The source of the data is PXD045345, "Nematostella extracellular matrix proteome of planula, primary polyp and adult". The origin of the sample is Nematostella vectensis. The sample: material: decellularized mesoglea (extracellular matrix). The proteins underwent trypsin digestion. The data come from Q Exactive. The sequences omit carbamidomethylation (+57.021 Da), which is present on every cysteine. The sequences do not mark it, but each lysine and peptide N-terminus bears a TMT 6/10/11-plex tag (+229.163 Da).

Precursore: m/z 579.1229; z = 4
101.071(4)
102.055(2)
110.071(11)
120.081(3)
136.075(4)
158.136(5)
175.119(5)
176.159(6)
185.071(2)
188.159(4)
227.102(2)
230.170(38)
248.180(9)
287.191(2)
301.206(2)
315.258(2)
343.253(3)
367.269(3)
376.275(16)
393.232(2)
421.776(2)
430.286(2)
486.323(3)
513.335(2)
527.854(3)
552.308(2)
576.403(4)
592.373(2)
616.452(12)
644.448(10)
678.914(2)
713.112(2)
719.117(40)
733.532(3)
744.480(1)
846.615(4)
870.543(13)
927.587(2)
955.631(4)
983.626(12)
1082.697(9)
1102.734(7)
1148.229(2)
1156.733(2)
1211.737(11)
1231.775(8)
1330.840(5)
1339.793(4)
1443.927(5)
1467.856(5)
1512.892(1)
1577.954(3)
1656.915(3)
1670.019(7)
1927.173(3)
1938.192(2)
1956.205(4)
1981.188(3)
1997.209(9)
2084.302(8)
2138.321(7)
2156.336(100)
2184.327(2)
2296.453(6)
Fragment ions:
101.071 immonium Q
102.055 immonium E
230.170 tag ion
287.191 b(1)
367.269 y(2)²⁺
376.275 y(1)
616.452 a(2)
644.448 b(2)
733.532 y(2)
846.615 y(3)
870.543 b(4)
955.631 a(5)
983.626 b(5)
1082.697 b(6)
1102.734 y(5)
1211.737 b(7)
1231.775 y(6)
1330.840 y(7)
1339.793 b(8)
1443.927 y(8)
1467.856 b(9)
1670.019 y(10)
1938.192 b(11)
Candidate: GKPELVEQQLKK - 0.99
Mods: only the fixed ones
Precursor mass error: +1.0 ppm
Intensity explained: 40%
Bonds covered: 10 of 11
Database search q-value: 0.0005
From protein: Ion transport domain-containing protein (NEMVEDRAFT_v1g232965, A7SB72)
Order not shown by the fragments: P3-E4